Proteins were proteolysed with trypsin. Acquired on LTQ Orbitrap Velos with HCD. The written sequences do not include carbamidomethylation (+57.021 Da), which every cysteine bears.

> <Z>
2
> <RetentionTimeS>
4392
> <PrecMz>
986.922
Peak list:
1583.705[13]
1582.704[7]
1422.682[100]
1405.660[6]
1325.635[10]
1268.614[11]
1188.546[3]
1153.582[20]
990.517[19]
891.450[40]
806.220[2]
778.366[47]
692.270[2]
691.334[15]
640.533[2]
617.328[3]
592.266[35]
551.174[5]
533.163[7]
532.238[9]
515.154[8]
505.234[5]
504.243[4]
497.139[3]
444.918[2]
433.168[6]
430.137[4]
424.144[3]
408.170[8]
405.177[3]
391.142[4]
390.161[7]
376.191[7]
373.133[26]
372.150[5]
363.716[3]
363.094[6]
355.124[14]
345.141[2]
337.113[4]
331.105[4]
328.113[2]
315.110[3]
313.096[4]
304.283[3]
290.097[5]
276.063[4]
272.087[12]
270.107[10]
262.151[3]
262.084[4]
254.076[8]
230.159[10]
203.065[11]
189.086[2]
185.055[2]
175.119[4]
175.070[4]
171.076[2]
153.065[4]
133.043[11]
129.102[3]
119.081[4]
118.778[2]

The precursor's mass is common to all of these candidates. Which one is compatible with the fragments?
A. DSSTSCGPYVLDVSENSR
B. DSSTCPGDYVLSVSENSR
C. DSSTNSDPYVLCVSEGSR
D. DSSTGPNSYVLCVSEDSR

The answer is DSSTCPGDYVLSVSENSR, option B. Matched b and y ions stand at 10 for A, 18 for B, 7 for C and 6 for D.

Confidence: 90%
Fragment matches:
imm(C(cam)) 133.043
ST-18 internal 171.076
a2 175.070
y1 175.119
b2-18 185.055
ST internal 189.086
b2 203.065
TC internal 262.084
y2 262.151
PGD internal 270.107
b3-18 272.087
b3 290.097
CPG internal 315.110
b4-18 373.133
y3 376.191
b4 391.142
CPGD internal 430.137
PGDY internal 433.168
y4 505.234
PGDYV internal 532.238
b5-18 533.163
b5 551.174
y5 592.266
y6 691.334
y7 778.366
y8 891.450
y9 990.517
y10 1153.582
y11 1268.614
y12 1325.635
y13-17 1405.660
y13 1422.682
y14 1582.704
y14+i 1583.705